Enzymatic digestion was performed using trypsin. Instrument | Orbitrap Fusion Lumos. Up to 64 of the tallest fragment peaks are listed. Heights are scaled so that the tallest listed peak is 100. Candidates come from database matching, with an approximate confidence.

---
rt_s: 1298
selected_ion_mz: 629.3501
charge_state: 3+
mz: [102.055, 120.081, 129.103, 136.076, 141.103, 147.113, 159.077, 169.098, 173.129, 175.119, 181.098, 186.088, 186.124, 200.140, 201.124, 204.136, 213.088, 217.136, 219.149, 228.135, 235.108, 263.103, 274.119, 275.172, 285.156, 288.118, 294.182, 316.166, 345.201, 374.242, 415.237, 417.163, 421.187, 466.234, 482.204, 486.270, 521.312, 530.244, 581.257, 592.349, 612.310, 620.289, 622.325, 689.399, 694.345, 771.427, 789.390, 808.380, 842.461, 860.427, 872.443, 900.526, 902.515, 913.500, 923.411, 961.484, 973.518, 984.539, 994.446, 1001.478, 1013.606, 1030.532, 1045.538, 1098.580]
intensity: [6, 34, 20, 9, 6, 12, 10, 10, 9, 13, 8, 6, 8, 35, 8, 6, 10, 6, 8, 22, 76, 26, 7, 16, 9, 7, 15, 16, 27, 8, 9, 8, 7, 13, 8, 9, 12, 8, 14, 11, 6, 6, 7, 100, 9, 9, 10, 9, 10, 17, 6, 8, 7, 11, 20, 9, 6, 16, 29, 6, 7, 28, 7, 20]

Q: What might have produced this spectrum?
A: TGEEIKIAAANVPAFVAGK
Match probability: 99%

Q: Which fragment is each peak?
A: 147.113 [y1], 204.136 [y2], 275.172 [y3], 374.242 [y4], 521.312 [y5], 592.349 [y6], 689.399 [y7], 345.201 [y7^2], 902.515 [y9], 159.077 [b2], 288.118 [b3], 417.163 [b4], 530.244 [b5], 771.427 [b7], 842.461 [b8], 913.500 [b9], 984.539 [b10], 1098.580 [b11], 129.103 [y1-H2O], 186.124 [y2-H2O], 228.135 [internal VAG], 285.156 [internal ANV], 316.166 [internal PAF], 415.237 [internal VPAF], 486.270 [internal PAFVA], 102.055 [imm E], 120.081 [imm F]
Probably mixed in: DFADNLDGDFK (2+, m/z 628.78): 263.103 [b2], 294.182 [y2], 466.234 [y4], 581.257 [y5], 694.345 [y6], 808.380 [y7], 923.411 [y8], 994.446 [y9]